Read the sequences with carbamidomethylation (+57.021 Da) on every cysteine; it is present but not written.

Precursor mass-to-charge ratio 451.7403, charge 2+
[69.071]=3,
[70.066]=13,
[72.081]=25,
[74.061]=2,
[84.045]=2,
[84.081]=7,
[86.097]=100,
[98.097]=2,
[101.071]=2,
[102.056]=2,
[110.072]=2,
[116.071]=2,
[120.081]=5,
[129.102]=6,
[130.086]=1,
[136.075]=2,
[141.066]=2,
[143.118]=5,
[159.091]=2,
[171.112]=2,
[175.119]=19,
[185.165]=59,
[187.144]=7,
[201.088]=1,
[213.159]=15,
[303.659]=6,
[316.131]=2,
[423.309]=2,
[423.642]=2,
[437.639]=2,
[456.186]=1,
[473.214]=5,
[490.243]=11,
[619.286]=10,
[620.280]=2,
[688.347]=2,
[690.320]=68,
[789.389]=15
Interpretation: IVAEWER
How sure: almost certain, 99%
Other contenders: none found
Mods: none
Calculated mass: 901.4658 Da
Mass error: +0.3 ppm
Bond coverage: 5 of 6
Observed mass: 901.466 Da
Assignments: 72.081 is imm(V); 84.045 is imm(E-H2O); 86.097 is imm(L/I); 102.056 is imm(E); 143.118 is int. VA-CO; 159.091 is imm(W); 171.112 is int. VA; 175.119 is y1; 185.165 is a2; 201.088 is int. AE; 213.159 is b2; 316.131 is int. EW; 473.214 is y3-NH3; 490.243 is y3; 619.286 is y4; 690.320 is y5; 789.389 is y6

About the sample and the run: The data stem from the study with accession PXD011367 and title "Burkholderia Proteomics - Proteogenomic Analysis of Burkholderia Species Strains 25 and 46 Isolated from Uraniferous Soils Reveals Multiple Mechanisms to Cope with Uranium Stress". Source species: Burkholderia sp. H5.7(2011). Recorded for this sample: strain: SRS-46; genome: SAMN08567954; material: cells; treatment: untreated (no uranium); dose: 0 µM uranium; time: 1 day; medium: 4 M medium with 0.04% yeast extract. The digestion used trypsin. Spectrometer: Q Exactive.